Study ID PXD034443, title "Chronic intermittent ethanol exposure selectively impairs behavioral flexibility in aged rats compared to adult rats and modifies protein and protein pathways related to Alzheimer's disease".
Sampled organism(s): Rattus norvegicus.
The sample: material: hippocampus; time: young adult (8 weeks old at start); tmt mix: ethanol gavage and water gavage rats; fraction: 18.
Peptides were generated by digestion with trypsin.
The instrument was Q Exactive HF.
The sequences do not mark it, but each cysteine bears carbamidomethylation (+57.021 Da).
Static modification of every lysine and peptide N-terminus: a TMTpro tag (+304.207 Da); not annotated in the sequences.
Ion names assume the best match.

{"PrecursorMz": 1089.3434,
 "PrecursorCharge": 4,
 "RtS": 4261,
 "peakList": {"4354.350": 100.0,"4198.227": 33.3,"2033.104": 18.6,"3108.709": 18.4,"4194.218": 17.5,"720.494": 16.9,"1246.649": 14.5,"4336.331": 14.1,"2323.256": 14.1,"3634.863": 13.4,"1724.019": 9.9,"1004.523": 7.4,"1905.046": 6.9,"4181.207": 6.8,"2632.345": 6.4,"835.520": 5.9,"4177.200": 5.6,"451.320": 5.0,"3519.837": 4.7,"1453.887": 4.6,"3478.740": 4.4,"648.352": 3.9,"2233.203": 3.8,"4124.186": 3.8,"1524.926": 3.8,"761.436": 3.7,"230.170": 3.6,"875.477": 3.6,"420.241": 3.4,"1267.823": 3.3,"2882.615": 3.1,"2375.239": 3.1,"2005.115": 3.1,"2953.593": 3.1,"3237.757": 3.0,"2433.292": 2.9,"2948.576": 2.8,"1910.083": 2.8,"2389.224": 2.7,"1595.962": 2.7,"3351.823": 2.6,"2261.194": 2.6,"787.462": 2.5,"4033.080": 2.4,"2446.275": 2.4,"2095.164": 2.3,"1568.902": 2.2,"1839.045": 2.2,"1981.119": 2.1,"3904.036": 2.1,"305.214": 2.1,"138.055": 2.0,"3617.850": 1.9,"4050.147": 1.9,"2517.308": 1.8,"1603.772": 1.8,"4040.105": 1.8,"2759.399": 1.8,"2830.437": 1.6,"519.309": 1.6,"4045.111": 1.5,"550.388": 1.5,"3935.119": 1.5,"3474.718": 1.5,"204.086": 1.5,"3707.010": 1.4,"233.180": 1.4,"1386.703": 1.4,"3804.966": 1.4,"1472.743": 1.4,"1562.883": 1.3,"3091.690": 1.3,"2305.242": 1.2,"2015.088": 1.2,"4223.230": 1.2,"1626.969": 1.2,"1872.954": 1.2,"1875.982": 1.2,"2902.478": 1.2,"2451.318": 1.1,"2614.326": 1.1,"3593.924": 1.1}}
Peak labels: 305.214 tag ion | 420.241 b1 | 451.320 y1 | 519.309 b2 | 550.388 y2 | 648.352 b3 | 720.494 y4 | 761.436 b4 | 787.462 int PEKQ | 875.477 b5 | 1004.523 b6 | 1246.649 b8 | 1472.743 b10 | 1905.046 b11 | 2005.115 a12 | 2015.088 b12-18 | 2033.104 b12 | 2233.203 a14 | 2261.194 b14 | 2305.242 y18-17 | 2375.239 b15 | 2433.292 y19-17 | 2446.275 b16 | 2517.308 b17 | 2614.326 b18-18 | 2632.345 b18 | 2882.615 y20 | 2902.478 b22 | 3091.690 y22-17 | 3108.709 y22 | 3237.757 y23 | 3593.924 y26 | 3617.850 b26-17 | 3634.863 b26 | 3707.010 y27 | 3804.966 b28 | 3904.036 b29 | 3935.119 y29 | 4354.350 prec
Possible identities:
* DVELNELEPEKQPMNAADGAAAGEKNGLVK [99%]
Modified residues: only the fixed ones
Formula: C164[13C]28H317N41[15N]8O61S
Monoisotopic mass: 4353.3632 Da
Error: -4.3 ppm
Matched intensity: 59%
Cleavages seen: 20 of 29
Neutral mass: 4353.344 Da